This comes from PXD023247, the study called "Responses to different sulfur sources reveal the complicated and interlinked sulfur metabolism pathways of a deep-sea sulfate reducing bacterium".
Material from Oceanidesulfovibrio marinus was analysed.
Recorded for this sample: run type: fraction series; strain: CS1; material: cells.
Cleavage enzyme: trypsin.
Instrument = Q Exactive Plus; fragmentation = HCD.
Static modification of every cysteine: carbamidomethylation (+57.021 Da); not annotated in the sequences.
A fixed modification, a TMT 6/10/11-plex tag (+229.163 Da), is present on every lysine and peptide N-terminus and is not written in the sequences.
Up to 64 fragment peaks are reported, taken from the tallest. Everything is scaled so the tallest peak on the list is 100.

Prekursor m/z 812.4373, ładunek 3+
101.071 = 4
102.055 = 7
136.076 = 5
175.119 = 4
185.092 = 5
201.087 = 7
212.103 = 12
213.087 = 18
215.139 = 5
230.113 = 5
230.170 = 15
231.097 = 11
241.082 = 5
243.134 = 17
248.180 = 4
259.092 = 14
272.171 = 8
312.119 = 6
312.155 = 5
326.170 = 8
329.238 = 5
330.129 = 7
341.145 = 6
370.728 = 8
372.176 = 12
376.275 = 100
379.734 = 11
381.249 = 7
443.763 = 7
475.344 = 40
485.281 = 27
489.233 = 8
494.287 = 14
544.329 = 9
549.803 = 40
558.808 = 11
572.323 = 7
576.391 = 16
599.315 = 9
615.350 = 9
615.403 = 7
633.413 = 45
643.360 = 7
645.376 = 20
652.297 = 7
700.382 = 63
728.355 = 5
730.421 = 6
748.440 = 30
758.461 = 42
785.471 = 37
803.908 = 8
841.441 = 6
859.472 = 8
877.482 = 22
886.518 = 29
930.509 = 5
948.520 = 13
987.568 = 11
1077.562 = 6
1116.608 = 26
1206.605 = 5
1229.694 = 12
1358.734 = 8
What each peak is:
- 376.275: y1
- 475.344: y2
- 576.391: y3
- 633.413: y4
- 748.440: y5
- 877.482: y6
- 948.520: y7
- 1077.562: y8
- 1206.605: y9
- 329.238: b1
- 544.329: b3
- 645.376: b4
- 758.461: b5
- 886.518: b6
- 987.568: b7
- 1116.608: b8
- 1229.694: b9
- 1358.734: b10
- 615.403: y4-H2O
- 859.472: y6-H2O
- 930.509: y7-H2O
- 201.087: int(EA)
- 212.103: int(QT-H2O)
- 213.087: int(TE-H2O)
- 215.139: int(TI)
- 230.113: int(QT)
- 231.097: int(TE)
- 241.082: int(EE-H2O)
- 243.134: int(EL)
- 259.092: int(EE)
- 312.119: int(EEA-H2O)
- 330.129: int(EEA)
- 372.176: int(ELE)
- 101.071: imm. Q
- 102.055: imm. E
- 230.170: tag ion
Peptide: VSQTIQTELEEAEDGTVK
Chance of being right: 99%
PTMs: only the fixed ones
Elemental formula: C98[13C]8H177N23[15N]2O39
Monoisotopic mass: 2434.2845 Da
Cleavages seen: 16 of 17